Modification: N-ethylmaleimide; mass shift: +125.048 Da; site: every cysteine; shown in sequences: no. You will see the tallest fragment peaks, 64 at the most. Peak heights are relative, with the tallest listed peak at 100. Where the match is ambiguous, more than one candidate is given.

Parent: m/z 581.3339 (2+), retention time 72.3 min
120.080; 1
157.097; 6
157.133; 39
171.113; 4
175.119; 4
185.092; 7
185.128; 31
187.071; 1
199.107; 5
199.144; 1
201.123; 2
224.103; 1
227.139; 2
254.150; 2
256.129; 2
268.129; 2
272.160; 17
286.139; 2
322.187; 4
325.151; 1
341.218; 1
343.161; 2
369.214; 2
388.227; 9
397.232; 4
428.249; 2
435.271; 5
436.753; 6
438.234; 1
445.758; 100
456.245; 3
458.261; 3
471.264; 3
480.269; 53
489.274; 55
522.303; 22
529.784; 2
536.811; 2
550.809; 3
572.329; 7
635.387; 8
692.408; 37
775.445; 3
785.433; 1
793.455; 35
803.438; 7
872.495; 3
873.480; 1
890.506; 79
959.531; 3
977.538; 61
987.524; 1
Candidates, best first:
1. ALSPTGLSLFR - confident
Calculated mass: 1160.6554 Da | Precursor mass error: -1.8 ppm | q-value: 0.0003 | Neutral mass: 1160.653 Da | Stretches of unproven order: A1-L2
Ion assignments:
y1: 175.119
y2: 322.187
y3: 435.271
y4: 522.303
y5: 635.387
y6: 692.408
y7: 793.455
y7^2+: 397.232
y8: 890.506
y8^2+: 445.758
y9: 977.538
y9^2+: 489.274
b2: 185.128
b3: 272.160
b4: 369.214
y7-H2O: 775.445
y7-H2O^2+: 388.227
y8-H2O: 872.495
y8-NH3: 873.480
y8-H2O^2+: 436.753
y9-H2O: 959.531
y9-H2O^2+: 480.269
y10-H2O^2+: 536.811
b3-H2O: 254.150
a2: 157.133
a4: 341.218
p-H2O^2+: 572.329
int(SP-CO): 157.097
int(GL): 171.113
int(SP): 185.092
int(PT): 199.107
int(LS): 201.123
int(PTG): 256.129
int(SPT-H2O): 268.129
int(SPT): 286.139
int(SPTG): 343.161
int(PTGLS): 456.245
Imm-F: 120.080

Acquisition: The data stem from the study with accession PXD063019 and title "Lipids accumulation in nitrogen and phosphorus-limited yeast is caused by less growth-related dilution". Organisms in this study: Yarrowia lipolytica and Rhodotorula toruloides. Recorded for this sample: strain: IFO0880; material: cells; method: label-free data-dependent acquisition, Orbitrap Fusion Lumos. Digestion: trypsin. Fragmentation type: HCD.